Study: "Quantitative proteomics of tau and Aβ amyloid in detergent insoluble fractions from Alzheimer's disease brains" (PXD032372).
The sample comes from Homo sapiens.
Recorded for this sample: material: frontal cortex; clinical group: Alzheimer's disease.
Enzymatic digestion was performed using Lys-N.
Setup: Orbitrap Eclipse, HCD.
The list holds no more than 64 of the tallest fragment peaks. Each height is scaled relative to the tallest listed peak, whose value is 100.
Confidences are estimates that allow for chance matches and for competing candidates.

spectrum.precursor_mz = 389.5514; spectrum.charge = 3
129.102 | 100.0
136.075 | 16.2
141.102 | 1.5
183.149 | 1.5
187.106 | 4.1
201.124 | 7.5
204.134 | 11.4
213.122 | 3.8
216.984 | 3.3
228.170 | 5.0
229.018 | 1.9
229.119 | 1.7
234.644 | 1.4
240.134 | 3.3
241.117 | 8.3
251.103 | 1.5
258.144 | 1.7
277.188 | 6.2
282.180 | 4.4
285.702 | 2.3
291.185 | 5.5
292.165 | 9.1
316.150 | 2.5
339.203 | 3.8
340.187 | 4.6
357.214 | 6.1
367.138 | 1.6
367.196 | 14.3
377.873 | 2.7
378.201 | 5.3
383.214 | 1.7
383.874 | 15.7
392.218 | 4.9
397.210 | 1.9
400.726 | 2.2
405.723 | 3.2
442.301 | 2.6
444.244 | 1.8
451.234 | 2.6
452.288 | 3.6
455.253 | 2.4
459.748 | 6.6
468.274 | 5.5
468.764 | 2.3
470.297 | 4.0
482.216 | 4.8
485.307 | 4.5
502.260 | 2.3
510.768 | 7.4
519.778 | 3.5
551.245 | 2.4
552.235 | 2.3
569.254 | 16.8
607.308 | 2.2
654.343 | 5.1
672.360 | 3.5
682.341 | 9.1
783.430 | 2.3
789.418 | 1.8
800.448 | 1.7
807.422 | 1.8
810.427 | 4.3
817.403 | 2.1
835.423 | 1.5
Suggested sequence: KEVKLSDYKG (very strong)
PTMs: none
Error: -1.6 ppm
Share of listed intensity explained: 54%
Bond coverage: 8 of 9
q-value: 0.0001
From protein: Peroxiredoxin-2 (PRDX2, P32119)
Species: Homo sapiens
Stretches of unproven order: K9-G10
Peak labels:
129.102 | 100.0 [?]
136.075 | 16.2 [imm Y]
141.102 | 1.5 [?]
183.149 | 1.5 [?]
187.106 | 4.1 [y2-NH3+]
201.124 | 7.5 [LS internal]
204.134 | 11.4 [y2+]
213.122 | 3.8 [?]
216.984 | 3.3 [?]
228.170 | 5.0 [VK internal]
229.018 | 1.9 [?]
229.119 | 1.7 [EV internal]
234.644 | 1.4 [b4-NH3++]
240.134 | 3.3 [b2-H2O+]
241.117 | 8.3 [b2-NH3+]
251.103 | 1.5 [?]
258.144 | 1.7 [b2+]
277.188 | 6.2 [?]
282.180 | 4.4 [?]
285.702 | 2.3 [?]
291.185 | 5.5 [b5-NH3++]
292.165 | 9.1 [YK internal]
316.150 | 2.5 [LSD internal]
339.203 | 3.8 [b3-H2O+]
340.187 | 4.6 [b3-NH3+]
357.214 | 6.1 [b3+]
367.138 | 1.6 [?]
367.196 | 14.3 [y3+]
377.873 | 2.7 [?]
378.201 | 5.3 [?]
383.214 | 1.7 [?]
383.874 | 15.7 [p-NH3+++]
392.218 | 4.9 [b7-NH3++]
397.210 | 1.9 [y7-NH3++]
400.726 | 2.2 [b7++]
405.723 | 3.2 [y7++]
442.301 | 2.6 [?]
444.244 | 1.8 [KLSD internal]
451.234 | 2.6 [?]
452.288 | 3.6 [?]
455.253 | 2.4 [y8++]
459.748 | 6.6 [?]
468.274 | 5.5 [b4-NH3+]
468.764 | 2.3 [?]
470.297 | 4.0 [EVKL internal]
482.216 | 4.8 [y4+]
485.307 | 4.5 [b4+]
502.260 | 2.3 [?]
510.768 | 7.4 [y9-H2O++]
519.778 | 3.5 [y9++]
551.245 | 2.4 [y5-H2O+]
552.235 | 2.3 [y5-NH3+]
569.254 | 16.8 [y5+]
607.308 | 2.2 [?]
654.343 | 5.1 [?]
672.360 | 3.5 [?]
682.341 | 9.1 [y6+]
783.430 | 2.3 [b7-NH3+]
789.418 | 1.8 [?]
800.448 | 1.7 [b7+]
807.422 | 1.8 [?]
810.427 | 4.3 [y7+]
817.403 | 2.1 [?]
835.423 | 1.5 [?]